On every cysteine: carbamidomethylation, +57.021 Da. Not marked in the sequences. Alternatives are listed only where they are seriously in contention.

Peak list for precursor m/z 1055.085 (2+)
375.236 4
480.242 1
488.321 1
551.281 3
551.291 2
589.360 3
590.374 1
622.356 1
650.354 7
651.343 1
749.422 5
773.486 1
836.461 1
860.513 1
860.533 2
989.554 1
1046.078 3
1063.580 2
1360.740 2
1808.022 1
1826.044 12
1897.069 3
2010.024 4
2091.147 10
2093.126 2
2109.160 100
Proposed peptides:
#1 DPAPVAVVSNLGESAITLSLR (0.99)
PTMs: none; Calculated mass: 2108.1477 Da; Backbone bonds with an ion: 14 of 20; Residues whose order the peaks leave open: D1-P2, P4-V5, N10-L11, A15-I16, S19-R21
Explained peaks:
375.236 4 y3
480.242 1 b5
488.321 1 y4
551.281 3 b6
551.291 2 ?
589.360 3 y5
590.374 1 ?
622.356 1 a7
650.354 7 b7
651.343 1 ?
749.422 5 b8
773.486 1 y7
836.461 1 b9
860.513 1 y8
860.533 2 ?
989.554 1 y9
1046.078 3 p-H2O 2+
1063.580 2 b11
1360.740 2 y13
1808.022 1 y18-H2O
1826.044 12 y18
1897.069 3 y19
2010.024 4 ?
2091.147 10 ?
2093.126 2 ?
2109.160 100 p

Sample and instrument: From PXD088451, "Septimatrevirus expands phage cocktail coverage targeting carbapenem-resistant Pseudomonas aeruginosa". Digestion was done with trypsin. Instrument for these spectra: timsTOF HT.